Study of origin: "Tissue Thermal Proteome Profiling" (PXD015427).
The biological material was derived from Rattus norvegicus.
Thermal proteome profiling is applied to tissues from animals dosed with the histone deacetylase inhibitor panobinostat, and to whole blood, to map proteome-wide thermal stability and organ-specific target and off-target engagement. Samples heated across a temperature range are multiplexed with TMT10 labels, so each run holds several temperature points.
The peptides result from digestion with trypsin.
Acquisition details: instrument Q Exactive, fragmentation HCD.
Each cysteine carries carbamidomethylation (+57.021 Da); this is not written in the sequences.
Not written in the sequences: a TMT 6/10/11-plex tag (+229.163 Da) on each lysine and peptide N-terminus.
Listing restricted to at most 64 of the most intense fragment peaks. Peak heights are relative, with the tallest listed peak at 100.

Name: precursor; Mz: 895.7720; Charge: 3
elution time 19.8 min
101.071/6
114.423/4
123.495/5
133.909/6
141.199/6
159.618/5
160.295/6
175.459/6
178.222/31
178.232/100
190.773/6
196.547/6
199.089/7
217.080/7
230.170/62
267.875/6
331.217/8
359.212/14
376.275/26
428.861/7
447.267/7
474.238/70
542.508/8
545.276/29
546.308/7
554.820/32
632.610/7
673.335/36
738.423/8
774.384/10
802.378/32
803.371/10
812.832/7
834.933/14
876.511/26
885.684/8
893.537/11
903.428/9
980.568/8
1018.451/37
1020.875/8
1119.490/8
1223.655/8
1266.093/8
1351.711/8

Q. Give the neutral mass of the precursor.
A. It is 2684.294 Da, since (m/z − 1.00728) × 3 gives that value.

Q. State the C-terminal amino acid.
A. K (lysine).

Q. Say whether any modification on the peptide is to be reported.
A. No, nothing to report.

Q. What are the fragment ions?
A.
  376.275 y1
  893.537 y5
  980.568 y6
  554.820 y7^2
  1223.655 y8
  1351.711 y9
  359.212 b1
  474.238 b2
  545.276 b3
  673.335 b4
  802.378 b5
  903.428 b6
  1018.451 b7
  1119.490 b8
  876.511 y5-17
  546.308 y7-17^2
  331.217 a1
  774.384 a5
  217.080 internal TD
  101.071 imm. Q
  230.170 whole tag

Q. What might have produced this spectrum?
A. EDAQETDTSQQDQSPTYRK
Match probability: 99%